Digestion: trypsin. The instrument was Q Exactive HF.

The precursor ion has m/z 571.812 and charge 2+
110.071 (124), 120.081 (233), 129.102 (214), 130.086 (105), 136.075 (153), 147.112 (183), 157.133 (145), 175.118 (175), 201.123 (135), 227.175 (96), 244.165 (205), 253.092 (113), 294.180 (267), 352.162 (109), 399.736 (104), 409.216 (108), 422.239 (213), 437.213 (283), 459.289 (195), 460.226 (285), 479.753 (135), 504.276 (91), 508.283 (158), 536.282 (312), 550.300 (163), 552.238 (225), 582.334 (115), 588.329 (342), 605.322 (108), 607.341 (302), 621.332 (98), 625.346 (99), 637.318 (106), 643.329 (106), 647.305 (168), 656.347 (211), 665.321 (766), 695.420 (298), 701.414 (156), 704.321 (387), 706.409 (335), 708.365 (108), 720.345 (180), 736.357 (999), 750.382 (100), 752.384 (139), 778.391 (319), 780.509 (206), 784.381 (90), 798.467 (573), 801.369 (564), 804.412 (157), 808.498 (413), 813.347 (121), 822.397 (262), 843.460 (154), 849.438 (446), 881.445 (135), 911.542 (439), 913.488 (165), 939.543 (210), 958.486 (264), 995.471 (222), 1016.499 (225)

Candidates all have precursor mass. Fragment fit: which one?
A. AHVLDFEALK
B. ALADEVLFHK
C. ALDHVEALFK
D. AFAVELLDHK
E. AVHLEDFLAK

Option C.

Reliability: high, 99%
Marked peaks: 110.071 immonium H, 120.081 immonium F, 129.102 y1-18, 130.086 y1-17, 147.112 y1, 157.133 a2, 294.180 y2, 352.162 int DHV, 409.216 a4, 422.239 y7^2+, 437.213 b4, 479.753 y8^2+, 508.283 a5, 536.282 b5, 607.341 y5, 647.305 b6-18, 665.321 b6, 706.409 y6, 708.365 a7, 736.357 b7, 843.460 y7, 849.438 b8, 958.486 y8